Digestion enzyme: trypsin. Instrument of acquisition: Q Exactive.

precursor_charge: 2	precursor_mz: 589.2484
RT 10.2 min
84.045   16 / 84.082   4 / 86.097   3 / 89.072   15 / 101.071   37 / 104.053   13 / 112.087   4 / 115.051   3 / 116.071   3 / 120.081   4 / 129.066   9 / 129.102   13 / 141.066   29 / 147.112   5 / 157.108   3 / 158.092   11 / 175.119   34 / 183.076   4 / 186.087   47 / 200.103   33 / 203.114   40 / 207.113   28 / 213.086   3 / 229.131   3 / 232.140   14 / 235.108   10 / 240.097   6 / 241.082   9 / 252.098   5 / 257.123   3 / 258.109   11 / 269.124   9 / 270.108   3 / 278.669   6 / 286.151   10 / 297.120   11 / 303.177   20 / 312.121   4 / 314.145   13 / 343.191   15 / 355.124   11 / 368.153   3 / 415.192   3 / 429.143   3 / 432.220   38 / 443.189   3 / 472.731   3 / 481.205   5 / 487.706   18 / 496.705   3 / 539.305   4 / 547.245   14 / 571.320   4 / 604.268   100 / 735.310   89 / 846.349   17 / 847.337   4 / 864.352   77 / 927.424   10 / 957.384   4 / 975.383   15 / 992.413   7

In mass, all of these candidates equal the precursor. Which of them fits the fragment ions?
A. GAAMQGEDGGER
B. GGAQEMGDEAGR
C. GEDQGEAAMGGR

B
Matching the b and y ions to the spectrum gives 3 for A, 14 for B and 2 for C.

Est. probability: 0.99
Peak assignments:
84.045: imm(E-H2O)
101.071: imm(Q)
104.053: imm(M)
112.087: imm(R-NH3)
115.051: b2
129.066: int. GA
157.108: y1-H2O
158.092: a3
175.119: y1
186.087: b3
200.103: int. AQ
232.140: y2
240.097: int. QE-H2O
257.123: int. GAQ
258.109: int. QE
286.151: y3-NH3
297.120: b4-NH3
303.177: y3
314.145: b4
415.192: y4-NH3
432.220: y4
443.189: b5
487.706: y9-H2O^2
496.705: y9^2
547.245: y5
604.268: y6
735.310: y7
846.349: y8-H2O
864.352: y8
975.383: y9-NH3
992.413: y9